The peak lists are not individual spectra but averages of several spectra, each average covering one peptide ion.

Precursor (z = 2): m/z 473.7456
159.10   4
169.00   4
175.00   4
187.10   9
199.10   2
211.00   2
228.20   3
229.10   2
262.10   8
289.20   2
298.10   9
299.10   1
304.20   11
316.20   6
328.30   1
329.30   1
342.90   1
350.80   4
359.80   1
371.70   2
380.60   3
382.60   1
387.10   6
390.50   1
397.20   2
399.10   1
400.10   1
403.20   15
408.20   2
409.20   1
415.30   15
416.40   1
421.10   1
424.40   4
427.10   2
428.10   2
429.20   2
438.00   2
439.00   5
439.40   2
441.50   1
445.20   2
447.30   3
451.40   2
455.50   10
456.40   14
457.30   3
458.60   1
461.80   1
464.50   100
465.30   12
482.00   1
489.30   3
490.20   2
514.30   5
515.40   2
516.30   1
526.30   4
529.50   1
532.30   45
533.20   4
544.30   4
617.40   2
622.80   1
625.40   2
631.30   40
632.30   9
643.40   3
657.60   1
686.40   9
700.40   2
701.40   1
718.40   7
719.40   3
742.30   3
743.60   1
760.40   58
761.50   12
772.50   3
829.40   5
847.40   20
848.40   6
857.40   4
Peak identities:
ion	m/z
a2	159.10
y1	175.00
b2	187.10
b3-H2O	298.10
y2	304.20
b3	316.20
b4-H2O	397.20
y3	403.20
b4	415.30
b4 M+1	416.40
precursor-H2O++	464.50
y4-H2O	514.30
y4-H2O M+1	515.40
b5-H2O	526.30
y4	532.30
y4 M+1	533.20
b5	544.30
y5	631.30
y5 M+1	632.30
b6	643.40
y6-H2O	742.30
y6	760.40
y6 M+1	761.50
b7	772.50
y7-H2O	829.40
y7	847.40
y7 M+1	848.40
Match: VSEVEVER
Confidence in the match: 0.99
Calculated mass: 945.4767 Da

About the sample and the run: Source organism: Schizosaccharomyces pombe. Fragmentation = CID. The fragment scans are low resolution (about ±0.5 m/z).